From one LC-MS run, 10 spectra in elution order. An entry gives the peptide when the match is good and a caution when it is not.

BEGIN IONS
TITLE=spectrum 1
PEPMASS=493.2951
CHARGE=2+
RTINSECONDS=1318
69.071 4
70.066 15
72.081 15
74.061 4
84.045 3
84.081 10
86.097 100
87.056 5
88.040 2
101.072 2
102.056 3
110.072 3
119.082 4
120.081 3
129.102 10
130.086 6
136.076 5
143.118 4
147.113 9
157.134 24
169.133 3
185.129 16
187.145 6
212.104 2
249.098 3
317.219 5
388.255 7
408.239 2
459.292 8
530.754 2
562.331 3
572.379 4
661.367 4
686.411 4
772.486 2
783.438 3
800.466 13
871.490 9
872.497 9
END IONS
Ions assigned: {"y1": 147.11, "y3": 317.22, "y4": 388.26, "y5": 459.29, "y6": 572.38, "y7": 686.41, "y8": 800.47, "y9": 871.49, "b2": 185.13, "y1-H2O": 129.10, "y1-NH3": 130.09, "y8-NH3": 783.44, "a2": 157.13, "imm K-NH3": 84.08, "imm L/I": 86.10, "imm N": 87.06, "y9 M+1": 872.50}
Assignment: IANNLAAGLK picked at isotope +1 (90%)
Chemical formula: C43H77N13O13; Calculated monoisotopic mass: 983.5764 Da; Matched intensity: 72%; Bonds covered: 8 of 9; Protein match: Mannitol dehydrogenase domain protein (ANACAC_01607, B0MDG4); Location: 97-106

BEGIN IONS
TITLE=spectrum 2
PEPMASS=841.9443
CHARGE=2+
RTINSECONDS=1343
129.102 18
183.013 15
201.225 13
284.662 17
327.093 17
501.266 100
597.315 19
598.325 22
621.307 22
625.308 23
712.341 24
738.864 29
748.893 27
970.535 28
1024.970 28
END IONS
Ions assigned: {"y5": 501.27, "y9": 970.54, "b6": 625.31, "b7": 712.34, "y1-H2O": 129.10, "a6": 597.32}
Assignment: VSGPFHSPMLKPAGEK picked at isotope +1 (60%)

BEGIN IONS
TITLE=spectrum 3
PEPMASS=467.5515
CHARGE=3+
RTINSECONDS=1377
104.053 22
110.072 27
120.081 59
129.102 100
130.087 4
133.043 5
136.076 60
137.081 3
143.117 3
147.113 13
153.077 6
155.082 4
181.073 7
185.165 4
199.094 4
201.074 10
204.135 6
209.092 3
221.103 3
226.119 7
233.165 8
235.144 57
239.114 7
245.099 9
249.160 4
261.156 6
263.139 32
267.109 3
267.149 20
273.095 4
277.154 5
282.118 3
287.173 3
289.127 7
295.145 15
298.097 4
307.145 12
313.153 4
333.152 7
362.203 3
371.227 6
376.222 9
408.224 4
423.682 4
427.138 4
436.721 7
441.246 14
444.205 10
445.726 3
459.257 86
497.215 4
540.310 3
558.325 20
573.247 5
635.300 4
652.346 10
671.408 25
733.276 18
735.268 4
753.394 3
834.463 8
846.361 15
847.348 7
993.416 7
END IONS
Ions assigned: {"y1": 147.11, "y2": 307.15, "y3": 444.21, "y4": 573.25, "y5": 733.28, "y6": 846.36, "y6^2": 423.68, "y7": 993.42, "y7^2": 497.22, "y1-H2O": 129.10, "y1-NH3": 130.09, "int. C(+57.02)EH": 427.14, "imm M": 104.05, "imm H": 110.07, "imm F": 120.08, "imm C(cam)": 133.04}
Assignment: MKFFIC(+57.02)EHC(+57.02)K picked at isotope +1 (98%)
Chemical formula: C62H94N16O15S3; Calculated monoisotopic mass: 1398.6247 Da; Matched intensity: 37%; Bonds covered: 7 of 9; Protein match: Superoxide reductase (ANACAC_00994, B0MBH3); Location: 1-10

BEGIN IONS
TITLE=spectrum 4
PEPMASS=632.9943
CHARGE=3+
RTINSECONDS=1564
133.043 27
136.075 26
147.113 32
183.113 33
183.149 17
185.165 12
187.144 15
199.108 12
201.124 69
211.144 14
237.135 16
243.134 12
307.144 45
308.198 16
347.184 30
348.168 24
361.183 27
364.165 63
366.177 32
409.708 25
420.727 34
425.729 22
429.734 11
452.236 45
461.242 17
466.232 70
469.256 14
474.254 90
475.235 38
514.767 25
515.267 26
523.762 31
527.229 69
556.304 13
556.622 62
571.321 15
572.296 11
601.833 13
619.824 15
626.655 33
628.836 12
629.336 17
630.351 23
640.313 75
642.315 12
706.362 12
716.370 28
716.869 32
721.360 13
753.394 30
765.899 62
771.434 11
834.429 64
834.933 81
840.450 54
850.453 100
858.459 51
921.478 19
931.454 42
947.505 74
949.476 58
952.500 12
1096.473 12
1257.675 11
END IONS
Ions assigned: {"y1": 147.11, "y2": 307.14, "y3": 364.17, "y4": 527.23, "y5": 640.31, "y6": 753.39, "y7": 850.45, "y7^2": 425.73, "y8": 947.51, "y8^2": 474.25, "y12^2": 716.37, "y13^2": 765.90, "y14^2": 834.43, "y14^3": 556.62, "b3": 366.18, "b8": 949.48, "b8^2": 475.24, "b9^2": 523.76, "b10^2": 572.30, "b11^2": 628.84, "b3-H2O": 348.17, "b7-H2O": 771.43, "b8-H2O": 931.45, "b8-H2O^2": 466.23, "b9-H2O^2": 514.77, "b11-H2O^2": 619.82, "a2": 201.12, "a8": 921.48, "p-H2O^3": 626.66, "int. PI-CO": 183.15, "int. PI": 211.14, "int. VH": 237.14, "int. PPI": 308.20, "imm C(cam)": 133.04, "imm Y": 136.08, "b9-H2O^2 M+1": 515.27, "b11^2 M+1": 629.34, "y12^2 M+1": 716.87, "y14^2 M+1": 834.93}
Assignment: EVHVRPAC(+57.02)PPILYGC(+57.02)K picked at isotope +1 (99%)
Chemical formula: C84H134N24O22S2; Calculated monoisotopic mass: 1894.9546 Da; Matched intensity: 75%; Bonds covered: 11 of 15; Protein match: Amidophosphoribosyltransferase (ANACAC_02237, B0MFY7); Location: 367-382

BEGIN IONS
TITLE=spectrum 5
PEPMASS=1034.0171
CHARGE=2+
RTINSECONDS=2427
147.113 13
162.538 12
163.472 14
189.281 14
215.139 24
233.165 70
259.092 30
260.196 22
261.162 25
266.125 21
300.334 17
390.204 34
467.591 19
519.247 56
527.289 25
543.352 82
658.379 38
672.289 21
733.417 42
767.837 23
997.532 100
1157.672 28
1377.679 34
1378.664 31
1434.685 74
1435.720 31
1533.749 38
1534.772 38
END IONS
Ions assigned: {"y1": 147.11, "y2": 260.20, "y5": 543.35, "y6": 658.38, "y9": 997.53, "b2": 261.16, "b3": 390.20, "b4": 519.25, "a2": 233.17, "int. EE": 259.09}
Assignment: FIEEIGTYDPNQDPSVIK picked at isotope +2 (90%)
Chemical formula: C93H141N21O32; Calculated monoisotopic mass: 2064.0052 Da; Matched intensity: 48%; Bonds covered: 8 of 17; Protein match: Small ribosomal subunit protein bS16 (rpsP, B0MJ60); Location: 38-55

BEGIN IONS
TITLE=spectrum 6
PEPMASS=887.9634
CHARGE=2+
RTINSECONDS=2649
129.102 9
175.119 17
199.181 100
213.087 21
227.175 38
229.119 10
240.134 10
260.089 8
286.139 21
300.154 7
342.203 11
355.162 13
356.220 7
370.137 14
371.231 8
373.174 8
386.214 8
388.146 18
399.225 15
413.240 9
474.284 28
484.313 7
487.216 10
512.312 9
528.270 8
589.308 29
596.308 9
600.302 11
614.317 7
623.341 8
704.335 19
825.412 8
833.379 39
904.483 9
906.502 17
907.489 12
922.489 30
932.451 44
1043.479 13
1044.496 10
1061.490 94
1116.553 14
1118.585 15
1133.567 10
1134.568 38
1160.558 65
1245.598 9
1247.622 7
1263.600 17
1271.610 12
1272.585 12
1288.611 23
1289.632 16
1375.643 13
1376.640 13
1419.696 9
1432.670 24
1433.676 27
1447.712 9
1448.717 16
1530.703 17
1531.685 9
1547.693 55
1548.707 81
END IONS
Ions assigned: {"y5": 623.34, "y8": 922.49, "y10": 1134.57, "y11": 1263.60, "y13": 1419.70, "b2": 227.18, "b3": 356.22, "b4": 413.24, "b5": 512.31, "y1-H2O": 129.10, "y8-H2O": 904.48, "y10-H2O": 1116.55, "y11-H2O": 1245.60, "a2": 199.18, "a5": 484.31, "int. EGV": 286.14, "int. IEG": 300.15, "int. IEGV": 399.23}
Assignment: LIEGVEPDP(+15.99)SVETVFK (35%)

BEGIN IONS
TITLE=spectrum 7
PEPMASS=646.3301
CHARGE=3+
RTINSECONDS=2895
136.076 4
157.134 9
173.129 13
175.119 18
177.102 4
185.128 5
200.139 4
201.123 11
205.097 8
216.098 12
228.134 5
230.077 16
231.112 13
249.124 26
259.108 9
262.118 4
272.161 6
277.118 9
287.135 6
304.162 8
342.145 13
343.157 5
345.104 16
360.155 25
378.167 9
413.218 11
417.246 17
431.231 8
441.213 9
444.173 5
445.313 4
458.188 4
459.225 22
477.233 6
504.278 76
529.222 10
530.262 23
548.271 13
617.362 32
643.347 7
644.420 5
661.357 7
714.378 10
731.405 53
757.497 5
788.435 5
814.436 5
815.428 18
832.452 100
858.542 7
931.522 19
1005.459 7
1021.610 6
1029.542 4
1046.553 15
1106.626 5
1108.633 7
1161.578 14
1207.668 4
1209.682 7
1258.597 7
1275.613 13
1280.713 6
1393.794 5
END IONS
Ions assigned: {"y1": 175.12, "y2": 304.16, "y3": 417.25, "y4": 504.28, "y5": 617.36, "y6": 731.41, "y7": 832.45, "y8": 931.52, "y9": 1046.55, "y10": 1161.58, "y11": 1275.61, "b2": 277.12, "b3": 378.17, "b4": 477.23, "b5": 548.27, "b6": 661.36, "b9": 1005.46, "y2-NH3": 287.14, "y6-NH3": 714.38, "y7-H2O": 814.44, "y7-NH3": 815.43, "y11-NH3": 1258.60, "b2-H2O": 259.11, "b3-H2O": 360.16, "b4-H2O": 459.23, "b5-H2O": 530.26, "b6-H2O": 643.35, "a2": 249.12, "int. AI-CO": 157.13, "int. TV-CO": 173.13, "int. AI": 185.13, "int. IN-CO": 200.14, "int. TV": 201.12, "int. TN": 216.10, "int. IN": 228.13, "int. ND": 230.08, "int. TVA": 272.16, "int. NDD": 345.10, "int. NDDV": 444.17, "int. INDD": 458.19}
Assignment: EFTVAINDDVTNLSLER picked at isotope +1 (99%)
Chemical formula: C83H134N22O31; Calculated monoisotopic mass: 1934.9585 Da; Matched intensity: 81%; Bonds covered: 15 of 16; Protein match: Pyruvate:ferredoxin oxidoreductase (nifJ, B0MBA7); Location: 386-402

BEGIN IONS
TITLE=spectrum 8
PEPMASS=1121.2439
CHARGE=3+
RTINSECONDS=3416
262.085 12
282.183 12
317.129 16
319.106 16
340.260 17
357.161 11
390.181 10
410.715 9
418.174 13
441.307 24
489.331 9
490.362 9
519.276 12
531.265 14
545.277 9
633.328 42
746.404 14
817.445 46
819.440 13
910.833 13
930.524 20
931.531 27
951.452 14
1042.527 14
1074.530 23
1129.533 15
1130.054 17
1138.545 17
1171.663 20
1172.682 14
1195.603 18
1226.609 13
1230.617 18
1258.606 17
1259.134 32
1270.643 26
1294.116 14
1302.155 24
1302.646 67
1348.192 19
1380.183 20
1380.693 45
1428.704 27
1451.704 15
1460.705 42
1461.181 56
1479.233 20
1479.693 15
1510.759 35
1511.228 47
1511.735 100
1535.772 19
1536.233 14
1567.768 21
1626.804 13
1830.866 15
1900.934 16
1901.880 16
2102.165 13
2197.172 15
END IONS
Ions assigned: {"y4": 519.28, "y5": 633.33, "y6": 746.40, "y7": 817.45, "y8": 930.52, "y14": 1626.80, "y16": 1830.87, "y17": 1901.88, "y17^2": 951.45, "y19^2": 1074.53, "y20^2": 1138.55, "y22^2": 1230.62, "y23^2": 1259.13, "y24^2": 1302.65, "y26^2": 1380.69, "y27^2": 1460.71, "y28^2": 1511.23, "y29^2": 1567.77, "b3": 340.26, "b4": 441.31, "y11-NH3": 1270.64, "y19-CH4SO^2": 1042.53, "y20-H2O^2": 1129.53, "y20-NH3^2": 1130.05, "y24-NH3^2": 1294.12, "y27-CH4SO^2": 1428.70, "y27-H2O^2": 1451.70, "y28-CH4SO^2": 1479.23, "y29-CH4SO^2": 1535.77, "int. TC(+57.02)": 262.09, "int. C(+57.02)GV": 317.13, "int. TC(+57.02)G": 319.11, "int. TC(+57.02)GV": 418.17, "y8 M+1": 931.53, "y28^2 M+1": 1511.74}
Assignment: LIITC(+57.02)GVSGAIQFVAGM(+15.99)DHSDQ(+0.98)IIAINKDEK picked at isotope +1 (90%)
Chemical formula: C145H238N38O49S2; Calculated monoisotopic mass: 3359.6741 Da; Matched intensity: 68%; Bonds covered: 17 of 30; Protein match: Electron transfer flavoprotein FAD-binding domain protein (etfA, B0MCR0); Location: 335-365

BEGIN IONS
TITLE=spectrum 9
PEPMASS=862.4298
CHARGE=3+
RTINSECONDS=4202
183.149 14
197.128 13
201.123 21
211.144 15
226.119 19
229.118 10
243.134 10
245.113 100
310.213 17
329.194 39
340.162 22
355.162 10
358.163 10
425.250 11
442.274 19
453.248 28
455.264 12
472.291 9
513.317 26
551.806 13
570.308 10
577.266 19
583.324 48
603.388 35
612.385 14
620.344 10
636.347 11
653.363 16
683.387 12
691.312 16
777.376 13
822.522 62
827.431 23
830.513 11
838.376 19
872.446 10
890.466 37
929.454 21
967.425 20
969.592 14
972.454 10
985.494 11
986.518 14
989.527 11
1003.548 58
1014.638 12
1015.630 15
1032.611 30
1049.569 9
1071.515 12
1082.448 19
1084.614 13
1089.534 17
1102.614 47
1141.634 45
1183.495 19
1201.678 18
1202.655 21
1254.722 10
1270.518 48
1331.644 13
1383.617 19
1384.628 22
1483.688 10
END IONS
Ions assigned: {"y4": 577.27, "y5": 691.31, "y6": 838.38, "y7": 967.43, "y8": 1082.45, "y9": 1183.50, "y10": 1270.52, "y11": 1383.62, "b4": 442.27, "b7": 777.38, "b8": 890.47, "b9": 1003.55, "b10": 1102.61, "b10^2": 551.81, "b11": 1201.68, "b8-H2O": 872.45, "b9-NH3": 986.52, "b10-H2O": 1084.61, "y11 M+1": 1384.63}
Assignment: AKELGDYLIVVLSTDEFNWDEK picked at isotope +1 (90%)
Chemical formula: C118H178N26O39; Calculated monoisotopic mass: 2583.2744 Da; Matched intensity: 33%; Bonds covered: 13 of 21; Protein match: Glycerol-3-phosphate cytidylyltransferase (tagD, B0M984); Location: 24-45

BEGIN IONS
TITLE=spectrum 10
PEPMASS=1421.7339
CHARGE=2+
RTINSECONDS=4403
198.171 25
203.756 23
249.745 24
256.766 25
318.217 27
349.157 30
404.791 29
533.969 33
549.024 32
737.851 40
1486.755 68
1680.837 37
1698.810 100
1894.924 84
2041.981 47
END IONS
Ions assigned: {"y13": 1486.76, "y15": 1698.81, "y17": 1894.92, "y18": 2041.98, "y15-H2O": 1680.84}
Assignment: LALFENIFPVPN(+0.98)GVSYNSYVLLDEK (55%)

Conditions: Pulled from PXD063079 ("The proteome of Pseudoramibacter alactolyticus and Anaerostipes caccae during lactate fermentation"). The study's record names Anaerostipes caccae and Pseudoramibacter alactolyticus. Experimental condition: material: cells; time: mid-exponential phase. The protease here was trypsin. These are HCD spectra acquired on Q Exactive.